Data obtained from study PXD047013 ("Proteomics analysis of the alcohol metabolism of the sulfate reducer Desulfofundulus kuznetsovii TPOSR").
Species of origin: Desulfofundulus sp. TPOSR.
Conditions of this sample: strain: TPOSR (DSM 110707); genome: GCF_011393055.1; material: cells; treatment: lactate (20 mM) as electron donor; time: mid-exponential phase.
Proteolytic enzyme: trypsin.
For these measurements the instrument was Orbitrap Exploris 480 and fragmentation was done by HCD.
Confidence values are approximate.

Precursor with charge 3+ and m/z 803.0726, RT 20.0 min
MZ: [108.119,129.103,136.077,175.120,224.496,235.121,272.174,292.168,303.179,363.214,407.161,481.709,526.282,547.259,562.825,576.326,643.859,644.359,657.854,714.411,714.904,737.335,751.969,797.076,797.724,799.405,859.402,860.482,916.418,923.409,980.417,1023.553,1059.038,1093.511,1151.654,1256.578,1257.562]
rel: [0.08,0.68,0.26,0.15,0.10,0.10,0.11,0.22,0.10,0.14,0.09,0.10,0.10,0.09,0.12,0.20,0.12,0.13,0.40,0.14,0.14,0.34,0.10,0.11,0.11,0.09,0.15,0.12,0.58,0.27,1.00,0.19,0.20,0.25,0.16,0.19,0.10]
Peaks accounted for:
175.120,y1
303.179,y3
737.335,y7
923.409,y9
980.417,y10
1093.511,y11
547.259,y11++
1256.578,y12
292.168,b2
526.282,b4
1151.654,b10
576.326,b10++
657.854,b11++
714.411,b12++
859.402,y9-CH4SO
916.418,y10-CH4SO
481.709,y10-H2O++
797.076,prec-H2O+++
235.121,PH internal
363.214,PHK internal
136.077,imm. Y
First choice: KYPHKPIMGVYLGGESM(+15.99)AEGAR
Confidence: 90%
Calculated mass: 2406.1824 Da
Error: +5.6 ppm
Share of listed intensity explained: 67%
Bond coverage: 9 of 21
Protein: Acetyltransferase (SAMN02745219_01243, A0A1M6ELP2)
Residues: 373-394
Neutral mass: 2406.196 Da
Order taken from the database: K1-Y2, P3-H4, K5-V10, G14-E15, S16-E19, G20-A21